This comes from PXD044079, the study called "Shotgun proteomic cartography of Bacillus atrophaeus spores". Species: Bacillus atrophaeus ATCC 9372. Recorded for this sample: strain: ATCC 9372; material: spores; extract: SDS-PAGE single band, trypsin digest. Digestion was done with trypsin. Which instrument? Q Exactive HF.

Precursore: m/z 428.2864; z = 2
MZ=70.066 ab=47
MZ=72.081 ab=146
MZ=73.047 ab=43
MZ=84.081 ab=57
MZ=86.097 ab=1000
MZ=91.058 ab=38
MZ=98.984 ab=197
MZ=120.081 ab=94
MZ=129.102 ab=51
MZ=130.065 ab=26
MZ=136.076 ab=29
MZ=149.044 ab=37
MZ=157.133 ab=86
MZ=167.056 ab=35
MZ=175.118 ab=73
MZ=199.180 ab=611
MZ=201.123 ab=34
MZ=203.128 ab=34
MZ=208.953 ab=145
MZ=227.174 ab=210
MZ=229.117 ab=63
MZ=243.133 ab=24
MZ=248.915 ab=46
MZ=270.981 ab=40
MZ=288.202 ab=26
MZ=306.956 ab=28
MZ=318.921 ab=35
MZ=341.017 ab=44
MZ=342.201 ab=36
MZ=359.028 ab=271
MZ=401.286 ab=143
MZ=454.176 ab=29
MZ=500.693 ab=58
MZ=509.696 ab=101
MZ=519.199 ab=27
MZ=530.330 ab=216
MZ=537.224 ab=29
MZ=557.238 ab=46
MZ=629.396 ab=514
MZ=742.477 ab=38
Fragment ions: Imm-L/I (86.097), a2 (199.180), y5 (629.396), y4 (530.330), b2 (227.174), Imm-V (72.081), y3 (401.286), y1 (175.118), internal VE (229.117), y6 (742.477), internal LVE (342.201), internal VE-28 (201.123), y2 (288.202), internal EL (243.133)
Peptide: LLVELIR, 0.99
Formula: C40H74N10O10; Theoretical neutral mass: 854.5589 Da; Protein: Valine--tRNA ligase (valS, A0ABN3ZE92); Residues: 729-735; Organism: Bacillus atrophaeus; Measured neutral mass: 854.558 Da